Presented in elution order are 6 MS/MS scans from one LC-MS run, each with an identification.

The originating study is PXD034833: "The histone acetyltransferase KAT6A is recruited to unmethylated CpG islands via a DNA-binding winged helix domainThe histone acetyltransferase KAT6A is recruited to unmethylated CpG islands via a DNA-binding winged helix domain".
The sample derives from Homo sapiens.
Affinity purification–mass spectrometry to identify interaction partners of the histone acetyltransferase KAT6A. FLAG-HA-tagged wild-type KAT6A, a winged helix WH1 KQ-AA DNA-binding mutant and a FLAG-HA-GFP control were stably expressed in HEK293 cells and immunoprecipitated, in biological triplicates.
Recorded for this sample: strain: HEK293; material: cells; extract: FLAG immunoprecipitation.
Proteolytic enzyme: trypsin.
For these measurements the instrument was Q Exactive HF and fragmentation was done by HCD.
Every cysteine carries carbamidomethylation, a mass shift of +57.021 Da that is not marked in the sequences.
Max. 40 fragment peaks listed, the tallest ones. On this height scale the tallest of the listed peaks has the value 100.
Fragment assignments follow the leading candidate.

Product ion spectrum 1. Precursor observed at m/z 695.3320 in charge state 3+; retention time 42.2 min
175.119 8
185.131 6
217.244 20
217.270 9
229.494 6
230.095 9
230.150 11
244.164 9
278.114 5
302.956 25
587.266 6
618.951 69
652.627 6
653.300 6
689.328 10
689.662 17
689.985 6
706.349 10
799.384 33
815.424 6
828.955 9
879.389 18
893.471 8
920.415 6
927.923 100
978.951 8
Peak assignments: y15^2+ 927.92, y15^3+ 618.95, y13^2+ 799.38, y14^2+ 879.39, prec-17^3+ 689.66, b2 230.15, y11^2+ 706.35, prec-18^3+ 689.33, y1 175.12
Call: KTPCGEGSKTWDRFQMR
Estimated probability: 0.90
Chemical formula: C88H138N28O27S2; Observed mass: 2082.974 Da

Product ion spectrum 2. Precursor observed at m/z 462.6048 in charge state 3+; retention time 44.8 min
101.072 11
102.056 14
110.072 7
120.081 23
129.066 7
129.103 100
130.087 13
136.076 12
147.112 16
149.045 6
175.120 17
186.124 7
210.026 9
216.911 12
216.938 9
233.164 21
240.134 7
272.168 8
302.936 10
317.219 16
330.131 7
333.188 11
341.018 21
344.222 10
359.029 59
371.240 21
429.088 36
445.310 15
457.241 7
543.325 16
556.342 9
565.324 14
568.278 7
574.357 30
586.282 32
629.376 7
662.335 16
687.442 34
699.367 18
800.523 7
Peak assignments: y1-18 129.10, y6 687.44, b6 586.28, y5 574.36, b7 699.37, y1 147.11, y3 317.22, y4 445.31, immonium E 102.06, y10^2+ 565.32, y1-17 130.09, a2 101.07, y6^2+ 344.22, y5-18 556.34, y11^2+ 629.38, b2 129.07, b5 457.24, y7 800.52, b6-18 568.28, int AEE 330.13, b3-17 240.13
Call: GAKAEEILEKGLK
Estimated probability: 0.99
Chemical formula: C61H108N16O20; Observed mass: 1384.793 Da

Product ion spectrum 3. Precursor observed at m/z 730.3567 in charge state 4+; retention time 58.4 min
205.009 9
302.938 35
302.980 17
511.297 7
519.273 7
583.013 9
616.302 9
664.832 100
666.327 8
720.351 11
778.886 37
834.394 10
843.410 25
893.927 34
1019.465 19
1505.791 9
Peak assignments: y12^2+ 664.83, y14^2+ 778.89, y16^2+ 893.93, y15^2+ 843.41, b9 1019.47, y13-18^2+ 720.35, b23^3+ 834.39, y11^2+ 616.30
Call: TLDTAKEMEITEVEPPGRLDSSTQDR
Estimated probability: 0.90
Chemical formula: C120H200N34O48S; Observed mass: 2917.398 Da

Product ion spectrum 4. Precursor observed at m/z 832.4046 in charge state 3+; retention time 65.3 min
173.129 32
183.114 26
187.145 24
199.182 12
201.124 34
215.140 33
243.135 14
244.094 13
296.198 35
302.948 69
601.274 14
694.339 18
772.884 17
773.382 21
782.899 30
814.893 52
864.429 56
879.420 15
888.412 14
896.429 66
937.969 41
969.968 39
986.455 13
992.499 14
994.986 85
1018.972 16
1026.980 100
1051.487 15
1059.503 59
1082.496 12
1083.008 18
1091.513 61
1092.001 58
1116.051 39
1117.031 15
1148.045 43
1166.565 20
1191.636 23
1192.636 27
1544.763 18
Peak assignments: y16^2+ 1026.98, y16-64^2+ 994.99, y14^2+ 896.43, y17^2+ 1091.51, y17-64^2+ 1059.50, y14-64^2+ 864.43, y13^2+ 814.89, y18^2+ 1148.05, y15-64^2+ 937.97, y18-64^2+ 1116.05, y15^2+ 969.97, b3-18 296.20, b2 201.12, int TL 215.14, a2 173.13, y13-64^2+ 782.90, b2-18 183.11, int TL-28 187.15, y17-17^2+ 1083.01, b9-17 1051.49, int LE 243.14, y9^2+ 601.27, int EN 244.09, y17-18^2+ 1082.50
Call: VTLENFYSNLIAQHEEREM(ox)R
Estimated probability: 0.90
Chemical formula: C107H167N31O36S; Observed mass: 2494.192 Da

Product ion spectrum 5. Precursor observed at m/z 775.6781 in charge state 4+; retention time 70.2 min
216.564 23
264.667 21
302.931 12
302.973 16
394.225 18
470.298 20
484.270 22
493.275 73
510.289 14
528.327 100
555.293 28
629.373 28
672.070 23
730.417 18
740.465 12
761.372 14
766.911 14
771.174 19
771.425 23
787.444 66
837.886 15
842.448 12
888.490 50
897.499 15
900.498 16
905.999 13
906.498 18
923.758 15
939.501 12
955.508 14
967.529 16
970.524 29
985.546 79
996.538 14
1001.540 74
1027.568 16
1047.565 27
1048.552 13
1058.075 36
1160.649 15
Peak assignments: y4 528.33, y9 985.55, b17^2+ 1001.54, y9^2+ 493.28, y7 787.44, y8 888.49, b18^2+ 1058.08, y17^2+ 970.52, y5 629.37, b9 1047.57, prec-17^4+ 771.43, y9-18^2+ 484.27, y4^2+ 264.67, int DLKL 470.30, prec-18^4+ 771.17, y6 730.42, y16^2+ isotope 906.50, y7^2+ 394.23, y9-18 967.53, b8 900.50, b10 1160.65, y16-17^2+ 897.50, y16^2+ 906.00, b7 740.47, y24^3+ 939.50
Call: IGLTKLNCFLEQDLKLDIPTGTTPQRK
Estimated probability: 0.99
Chemical formula: C137H231N37O42S; Observed mass: 3098.683 Da

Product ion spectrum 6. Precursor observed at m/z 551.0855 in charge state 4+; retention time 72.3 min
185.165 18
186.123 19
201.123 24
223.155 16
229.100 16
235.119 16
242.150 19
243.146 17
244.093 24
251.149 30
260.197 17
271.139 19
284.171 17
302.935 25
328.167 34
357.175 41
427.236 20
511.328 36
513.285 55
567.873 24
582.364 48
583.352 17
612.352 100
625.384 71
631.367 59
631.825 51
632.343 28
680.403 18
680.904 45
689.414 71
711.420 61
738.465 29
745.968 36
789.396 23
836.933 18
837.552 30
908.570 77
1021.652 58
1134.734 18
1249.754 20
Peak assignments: b6 612.35, y8 908.57, y12^2+ 689.41, y11^2+ 625.38, b7 711.42, y9 1021.65, b5 513.29, y5 582.36, y12-17^2+ 680.90, int LQD 357.18, y9^2+ 511.33, y13^2+ 745.97, int VPM 328.17, y6 738.47, y10^2+ 567.87, int QD 244.09, y11 1249.75, int VPMV 427.24, int LQ 242.15, b2 186.12, y12-18^2+ 680.40, y10 1134.73, y2 260.20, int PM 229.10
Call: GKVPMVVLQDILAVRPPQIK
Estimated probability: 0.99
Chemical formula: C101H177N27O25S; Observed mass: 2200.313 Da